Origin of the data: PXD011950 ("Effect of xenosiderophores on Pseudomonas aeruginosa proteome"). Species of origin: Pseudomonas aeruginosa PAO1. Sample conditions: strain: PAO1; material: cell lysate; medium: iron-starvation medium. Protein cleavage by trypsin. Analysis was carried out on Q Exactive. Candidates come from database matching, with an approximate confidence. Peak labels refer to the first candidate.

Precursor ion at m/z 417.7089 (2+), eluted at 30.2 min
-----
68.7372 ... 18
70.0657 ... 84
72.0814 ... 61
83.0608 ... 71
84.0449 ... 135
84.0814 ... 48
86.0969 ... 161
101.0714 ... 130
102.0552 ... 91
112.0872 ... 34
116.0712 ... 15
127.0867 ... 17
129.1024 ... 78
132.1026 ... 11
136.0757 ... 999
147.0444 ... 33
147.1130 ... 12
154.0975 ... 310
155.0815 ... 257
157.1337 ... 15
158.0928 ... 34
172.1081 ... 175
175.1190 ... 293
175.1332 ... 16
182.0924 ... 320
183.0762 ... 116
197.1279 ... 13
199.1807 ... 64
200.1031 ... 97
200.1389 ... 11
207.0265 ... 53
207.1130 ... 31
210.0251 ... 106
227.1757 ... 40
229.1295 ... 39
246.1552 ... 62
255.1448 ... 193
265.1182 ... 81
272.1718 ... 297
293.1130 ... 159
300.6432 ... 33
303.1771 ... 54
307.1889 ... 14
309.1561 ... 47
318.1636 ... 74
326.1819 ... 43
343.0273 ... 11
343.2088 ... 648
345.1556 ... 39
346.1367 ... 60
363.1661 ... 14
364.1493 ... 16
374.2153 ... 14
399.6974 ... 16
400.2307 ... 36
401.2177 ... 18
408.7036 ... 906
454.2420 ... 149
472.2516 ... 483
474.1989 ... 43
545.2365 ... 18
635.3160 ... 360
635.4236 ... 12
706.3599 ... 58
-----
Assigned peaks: y1 (175.1190); y2 (272.1718); y3 (343.2088); y4 (472.2516); y5 (635.3160); y5^2+ (318.1636); b2 (200.1031); b3 (363.1661); y1-NH3 (158.0928); y2-NH3 (255.1448); y3-NH3 (326.1819); y4-H2O (454.2420); y5-H2O^2+ (309.1561); b2-H2O (182.0924); b2-NH3 (183.0762); b3-H2O (345.1556); b3-NH3 (346.1367); b4-H2O (474.1989); b5-H2O (545.2365); a1 (101.0714); a2 (172.1081); parent-H2O^2+ (408.7036); internal YE-CO (265.1182); internal YE (293.1130); internal AYE (364.1493); Imm-P (70.0657); Imm-E-H2O (84.0449); Imm-E (102.0552); Imm-R-NH3 (112.0872); Imm-Y (136.0757)
Match: QAYEAPR
Confidence: 0.99
Modifications: none | Molecular formula: C36H55N11O12 | Theoretical neutral mass: 833.4032 Da | Intensity explained: 77% | Cleavages seen: 5 of 6 | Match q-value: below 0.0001 | From protein: PvdL (pvdL, Q9I157) | Residues: 2699-2705 | Species: Pseudomonas aeruginosa | Measured neutral mass: 833.403 Da | Residues the ladder does not order: Q1-A2